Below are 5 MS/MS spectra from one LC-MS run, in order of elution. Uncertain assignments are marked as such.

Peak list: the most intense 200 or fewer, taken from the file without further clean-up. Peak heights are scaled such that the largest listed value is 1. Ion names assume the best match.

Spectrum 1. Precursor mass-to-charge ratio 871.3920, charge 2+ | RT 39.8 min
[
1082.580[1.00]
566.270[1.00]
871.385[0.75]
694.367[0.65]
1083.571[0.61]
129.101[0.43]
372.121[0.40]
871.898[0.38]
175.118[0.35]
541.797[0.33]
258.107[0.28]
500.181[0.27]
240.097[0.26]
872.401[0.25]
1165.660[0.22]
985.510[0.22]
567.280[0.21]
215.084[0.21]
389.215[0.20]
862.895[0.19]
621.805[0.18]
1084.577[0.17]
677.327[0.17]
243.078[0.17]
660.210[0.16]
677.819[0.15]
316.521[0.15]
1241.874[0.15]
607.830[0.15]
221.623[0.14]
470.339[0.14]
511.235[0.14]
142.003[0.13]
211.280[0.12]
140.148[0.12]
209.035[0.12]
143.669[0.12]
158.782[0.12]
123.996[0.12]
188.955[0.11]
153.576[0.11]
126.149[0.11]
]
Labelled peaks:
- y1 +R, 175.118
- y4 +PMY, 566.270
- y5 +K, 694.367
- y7 +YK, 985.510
- y8 +P, 1082.580
- y8++, 541.797
- y9++ +C[Carbamidomethyl], 621.805
- b2 +C[Pyro-carbamidomethyl]V, 243.078
- b3 +E, 372.121
- b4 +Q, 500.181
- b5 +C[Carbamidomethyl], 660.210
- y10-NH3++, 677.327
- a2, 215.084
- internal EQ-H2O, 240.097
- internal EQ, 258.107
- internal PYK, 389.215
Call: C[Pyro-carbamidomethyl]VEQC[Carbamidomethyl]PYKKPMYR (75%)

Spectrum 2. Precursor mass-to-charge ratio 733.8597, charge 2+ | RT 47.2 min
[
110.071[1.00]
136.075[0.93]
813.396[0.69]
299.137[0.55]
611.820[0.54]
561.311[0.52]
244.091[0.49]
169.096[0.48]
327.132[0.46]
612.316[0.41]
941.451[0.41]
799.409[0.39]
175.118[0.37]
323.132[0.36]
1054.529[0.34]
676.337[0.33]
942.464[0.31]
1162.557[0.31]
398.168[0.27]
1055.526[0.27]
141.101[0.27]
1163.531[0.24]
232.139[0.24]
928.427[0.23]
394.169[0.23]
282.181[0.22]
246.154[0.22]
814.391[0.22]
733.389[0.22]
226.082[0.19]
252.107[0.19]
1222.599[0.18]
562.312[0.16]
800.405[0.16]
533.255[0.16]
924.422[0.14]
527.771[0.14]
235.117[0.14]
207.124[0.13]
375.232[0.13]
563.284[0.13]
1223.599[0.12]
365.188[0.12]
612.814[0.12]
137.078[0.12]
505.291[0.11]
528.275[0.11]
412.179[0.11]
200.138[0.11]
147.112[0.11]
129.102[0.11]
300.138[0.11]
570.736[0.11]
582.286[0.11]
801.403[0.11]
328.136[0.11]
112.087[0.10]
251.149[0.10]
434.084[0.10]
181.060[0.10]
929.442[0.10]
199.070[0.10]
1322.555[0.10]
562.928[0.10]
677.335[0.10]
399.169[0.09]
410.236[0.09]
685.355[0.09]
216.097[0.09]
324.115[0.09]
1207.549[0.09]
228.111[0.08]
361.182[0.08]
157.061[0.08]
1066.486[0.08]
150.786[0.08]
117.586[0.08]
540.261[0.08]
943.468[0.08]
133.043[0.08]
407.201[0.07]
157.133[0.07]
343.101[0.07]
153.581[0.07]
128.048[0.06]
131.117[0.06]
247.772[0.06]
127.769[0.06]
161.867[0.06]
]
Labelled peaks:
- y1 +R, 175.118
- y3 +SL, 375.232
- y4 +W, 561.311
- y5 +D, 676.337
- y6 +H, 813.396
- y6++, 407.201
- y7 +Q, 941.451
- y8 +L, 1054.529
- y8++, 527.771
- y9++ +A, 563.284
- y10++ +P, 611.820
- b2 +EN, 244.091
- b4 +PA, 412.179
- y7-NH3, 924.422
- b2-H2O, 226.082
- b3-H2O, 323.132
- b3-NH3, 324.115
- b4-H2O, 394.169
- a2, 216.097
- internal PA-CO, 141.101
- internal PA, 169.096
- internal PAL, 282.181
- internal PALQ, 410.236
- imm(H), 110.071
- imm(R-NH3), 112.087
- y8++ iso1, 528.275
- y4 iso1, 562.312
- y10++ iso1, 612.316
- y10++ iso2, 612.814
- y5 iso1, 677.335
- y8 iso1, 1055.526
Call: ENPALQHDWSLR at M+1 (99%)
Bonds covered: 9 of 11
Protein: Alpha-1,4-glucan:maltose-1-phosphate maltosyltransferase (glgE, A0A0K2GI06)
Position in protein: 551-562
Organism: Nitrospira moscoviensis
Stretches of unproven order: E1-N2, S10-L11

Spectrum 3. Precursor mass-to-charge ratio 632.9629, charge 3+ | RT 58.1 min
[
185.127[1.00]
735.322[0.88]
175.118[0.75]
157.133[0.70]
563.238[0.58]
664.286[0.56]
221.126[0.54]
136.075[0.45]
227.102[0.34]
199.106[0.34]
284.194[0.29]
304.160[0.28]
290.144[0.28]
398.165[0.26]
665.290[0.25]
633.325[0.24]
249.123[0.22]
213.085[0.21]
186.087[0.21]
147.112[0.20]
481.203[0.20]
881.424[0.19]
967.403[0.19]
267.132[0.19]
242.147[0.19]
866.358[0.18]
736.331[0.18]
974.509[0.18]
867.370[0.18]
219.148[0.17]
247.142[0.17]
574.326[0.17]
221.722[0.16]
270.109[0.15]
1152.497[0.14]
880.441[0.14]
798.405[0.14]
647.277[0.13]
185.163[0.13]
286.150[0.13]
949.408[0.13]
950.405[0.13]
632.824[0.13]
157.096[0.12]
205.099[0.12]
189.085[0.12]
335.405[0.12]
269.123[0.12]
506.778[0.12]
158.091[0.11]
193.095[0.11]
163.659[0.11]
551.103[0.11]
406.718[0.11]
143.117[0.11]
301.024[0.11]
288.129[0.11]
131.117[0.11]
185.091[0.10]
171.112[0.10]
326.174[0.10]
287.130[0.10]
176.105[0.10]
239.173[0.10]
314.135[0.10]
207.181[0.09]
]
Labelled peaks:
- y1 +R, 175.118
- y2 +D, 290.144
- y5 +GSE, 563.238
- y6 +T, 664.286
- y7 +A, 735.322
- y8 +M, 866.358
- y9 +T, 967.403
- y11 +GQ, 1152.497
- b2 +AI, 185.127
- b3 +V, 284.194
- y1-NH3, 158.091
- y9-H2O, 949.408
- a2, 157.133
- internal TP-CO, 171.112
- internal PD-CO, 185.091
- internal GQ, 186.087
- internal TP, 199.106
- internal PD, 213.085
- internal VF-CO, 219.148
- internal FT-CO, 221.126
- internal VF, 247.142
- internal FT, 249.123
- internal GQT-H2O, 269.123
- internal PDG, 270.109
- internal GQT, 287.130
- internal TPD, 314.135
- internal PDGQ, 398.165
- y6 iso1, 665.290
- y7 iso1, 736.331
- y9-H2O iso1, 950.405
Call: AIVFTPDGQTMATGSEDR at M+1 (99%)
Bonds covered: 10 of 17
Protein: Uncharacterized protein (NITMOv2_3628, A0A0K2GGD6)
Position in protein: 94-111
Organism: Nitrospira moscoviensis
Stretches of unproven order: A1-I2, F4-D7, G8-Q9, G14-E16

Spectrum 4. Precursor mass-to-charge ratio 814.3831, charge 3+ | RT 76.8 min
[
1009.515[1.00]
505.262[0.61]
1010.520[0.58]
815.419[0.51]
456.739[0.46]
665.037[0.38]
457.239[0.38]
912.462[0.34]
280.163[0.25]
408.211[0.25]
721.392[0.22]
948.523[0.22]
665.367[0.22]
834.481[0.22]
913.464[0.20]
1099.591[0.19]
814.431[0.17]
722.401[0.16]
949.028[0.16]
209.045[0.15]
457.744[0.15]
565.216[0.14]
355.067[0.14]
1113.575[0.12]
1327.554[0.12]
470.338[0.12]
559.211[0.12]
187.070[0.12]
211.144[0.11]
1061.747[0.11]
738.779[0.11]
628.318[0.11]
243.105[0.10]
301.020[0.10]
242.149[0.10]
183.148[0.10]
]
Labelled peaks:
- y8++, 408.211
- y9 +P, 912.462
- y9++, 456.739
- y10 +P, 1009.515
- y10++, 505.262
- b5-NH3, 559.211
- internal PL-CO, 183.148
- internal PL, 211.144
- internal GQG, 243.105
- y9++ iso1, 457.239
- y9++ iso2, 457.744
- y9 iso1, 913.464
- y10 iso1, 1010.520
Call: EQFGNEQDPLC[Carbamidomethyl]LPPPGQGAMVR at M+1 (55%)

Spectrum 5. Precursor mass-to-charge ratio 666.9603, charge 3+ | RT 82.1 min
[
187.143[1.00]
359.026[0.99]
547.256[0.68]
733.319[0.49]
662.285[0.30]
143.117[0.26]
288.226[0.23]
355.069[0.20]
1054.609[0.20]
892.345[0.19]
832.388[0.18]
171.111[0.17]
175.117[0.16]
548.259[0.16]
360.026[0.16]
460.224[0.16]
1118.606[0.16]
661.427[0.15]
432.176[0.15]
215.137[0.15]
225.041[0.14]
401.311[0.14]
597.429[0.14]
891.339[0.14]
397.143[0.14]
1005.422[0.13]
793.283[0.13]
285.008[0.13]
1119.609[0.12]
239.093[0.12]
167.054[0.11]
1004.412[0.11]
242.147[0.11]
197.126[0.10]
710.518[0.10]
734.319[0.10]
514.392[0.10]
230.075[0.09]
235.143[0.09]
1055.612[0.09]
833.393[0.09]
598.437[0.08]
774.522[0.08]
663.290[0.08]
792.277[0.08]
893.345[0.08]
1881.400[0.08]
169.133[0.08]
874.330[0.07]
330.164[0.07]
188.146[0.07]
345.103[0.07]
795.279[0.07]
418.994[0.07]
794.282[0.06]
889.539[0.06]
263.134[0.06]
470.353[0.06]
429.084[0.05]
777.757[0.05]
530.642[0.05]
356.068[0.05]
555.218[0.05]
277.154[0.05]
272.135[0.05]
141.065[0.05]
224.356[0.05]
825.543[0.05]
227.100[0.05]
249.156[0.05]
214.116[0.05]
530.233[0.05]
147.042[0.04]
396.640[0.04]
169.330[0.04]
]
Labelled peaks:
- y1 +R, 175.117
- y4 +GNN, 460.224
- y5 +S, 547.256
- y6 +D, 662.285
- y7 +A, 733.319
- y8 +V, 832.388
- b2 +GL, 171.111
- b3 +A, 242.147
- b8, 792.277
- b9 +V, 891.339
- b10 +L, 1004.412
- y2-NH3, 272.135
- y5-NH3, 530.233
- a2, 143.117
- y5 iso1, 548.259
- y6 iso1, 663.290
- y7 iso1, 734.319
- y8 iso1, 833.393
- b10 iso1, 1005.422
Call: GLAVGPEDVLYVADSGNNR plus an iron(III) ion in place of three protons (+52.911 Da), site not determined (90%)
Protein: Putative NHL repeat protein (NITMOv2_1342, A0A0K2G9Z7)
Position in protein: 222-240
Organism: Nitrospira moscoviensis

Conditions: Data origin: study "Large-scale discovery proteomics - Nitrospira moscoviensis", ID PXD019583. The origin of the sample is Nitrospira moscoviensis. Sample details: run type: fraction series; strain: M-1; genome: NZ_CP011801.1; material: cells; medium: NOB mineral salts medium with nitrite; setting: membrane bioreactor, steady state; extract: soluble protein fraction, high pH reversed-phase fractionated; fraction: high pH fraction 4. The protease used was trypsin. Data acquired on Q Exactive.